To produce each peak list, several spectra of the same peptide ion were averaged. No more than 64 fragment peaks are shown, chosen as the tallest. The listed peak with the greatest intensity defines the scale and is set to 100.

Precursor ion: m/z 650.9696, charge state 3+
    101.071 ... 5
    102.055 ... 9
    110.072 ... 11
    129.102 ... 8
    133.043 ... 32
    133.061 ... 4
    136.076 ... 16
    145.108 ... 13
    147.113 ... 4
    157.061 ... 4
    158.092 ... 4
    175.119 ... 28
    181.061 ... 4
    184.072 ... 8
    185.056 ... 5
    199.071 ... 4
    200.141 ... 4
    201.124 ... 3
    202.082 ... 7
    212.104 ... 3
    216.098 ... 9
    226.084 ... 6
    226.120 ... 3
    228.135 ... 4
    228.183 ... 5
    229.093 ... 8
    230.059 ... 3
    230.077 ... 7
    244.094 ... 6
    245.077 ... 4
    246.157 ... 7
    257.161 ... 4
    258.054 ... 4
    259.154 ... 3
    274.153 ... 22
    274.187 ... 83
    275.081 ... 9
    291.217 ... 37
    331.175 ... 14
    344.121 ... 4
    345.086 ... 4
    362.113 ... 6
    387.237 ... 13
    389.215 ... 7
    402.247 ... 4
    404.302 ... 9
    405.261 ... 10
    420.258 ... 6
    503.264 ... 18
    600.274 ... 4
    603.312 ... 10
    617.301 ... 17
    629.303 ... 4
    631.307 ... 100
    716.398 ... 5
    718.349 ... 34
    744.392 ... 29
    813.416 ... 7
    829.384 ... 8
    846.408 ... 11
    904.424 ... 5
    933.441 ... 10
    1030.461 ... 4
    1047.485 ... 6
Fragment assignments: 175.119 [y1 +R], 274.187 [y2 +V], 389.215 [y3 +D], 503.264 [y4 +N], 617.301 [y5 +N], 718.349 [y6 +T], 846.408 [y7 +Q], 933.441 [y8 +S], 1047.485 [y9 +N], 274.153 [b1 +[iTRAQ4plex]-E], 387.237 [b2 +I], 631.307 [b4 +DE], 744.392 [b5 +I], 904.424 [b6 +C[Carbamidomethyl]], 158.092 [y1-17], 257.161 [y2-17], 600.274 [y5-17], 829.384 [y7-17], 1030.461 [y9-17], 246.157 [a1], 603.312 [a4], 716.398 [a5], 184.072 [int NS-18], 202.082 [int NS], 216.098 [int SQ], 229.093 [int NN], 230.077 [int ND], 245.077 [int DE], 275.081 [int C[Carbamidomethyl]N], 344.121 [int NND], 362.113 [int C[Carbamidomethyl]NS], 101.071 [Imm-Q], 102.055 [Imm-E], 133.043 [Imm-C(cam)], 145.108 [tag ion]
Candidate peptides:
- [iTRAQ4plex]-EIDEIC[Carbamidomethyl]NSQTNNDVR: 99%
PTMs: an iTRAQ 4-plex tag on the N-terminus and carbamidomethylation on C6; Molecular formula: C74[13C]3H127N24[15N]O32S; Bond coverage: 13 of 14; Order taken from the database: D3-E4

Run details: Taxonomy: Plasmodium falciparum. The data were collected using HCD fragmentation.